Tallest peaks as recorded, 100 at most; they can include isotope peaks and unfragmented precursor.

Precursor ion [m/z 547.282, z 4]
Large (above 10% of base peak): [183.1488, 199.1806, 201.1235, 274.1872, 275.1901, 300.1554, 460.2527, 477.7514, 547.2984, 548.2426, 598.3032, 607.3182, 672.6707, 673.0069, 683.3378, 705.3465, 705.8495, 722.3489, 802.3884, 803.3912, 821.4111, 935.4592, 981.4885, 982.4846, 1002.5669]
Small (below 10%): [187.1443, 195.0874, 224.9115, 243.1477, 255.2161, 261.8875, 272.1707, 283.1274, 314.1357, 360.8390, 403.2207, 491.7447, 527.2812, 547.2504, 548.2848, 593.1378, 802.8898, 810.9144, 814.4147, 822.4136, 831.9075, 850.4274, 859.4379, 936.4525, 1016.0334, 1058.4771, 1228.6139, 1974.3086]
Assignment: GIADIITHHGHVNVDFADVR - firm
Formula: C96H148N30O29; Calculated mass: 2185.1028 Da; Cleavages seen: 10 of 19; From protein: Cell division protein FtsZ (ftsZ, Q8KGD8); Order taken from the database: G1-I2, A3-I6, T7-H8, G10-V12, A17-D18, V19-R20
Fragment ions: y2+ 274.1872, y4+ 460.2527, y5+ 607.3182, y6+ 722.3489, y7+ 821.4111, y8+ 935.4592, y11+ 1228.6139, y12++ 683.3378, y14++ 802.3884, y18+++ 672.6707, b15+++ 527.2812, y15-NH3++ 850.4274, HG internal 195.0874, IAD internal 300.1554, y2+ isotope 275.1901, y18+++ isotope 673.0069, y14++ isotope 802.8898, y14++ 2nd isotope 803.3912, y7+ isotope 822.4136

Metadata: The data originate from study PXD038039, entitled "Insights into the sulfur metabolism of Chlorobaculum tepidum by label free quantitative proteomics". The sample derives from Chlorobaculum tepidum TLS. Sample conditions: material: whole cell lysate; time: 40 hours post incubation. The digesting enzyme was trypsin. Fragmentation method: HCD.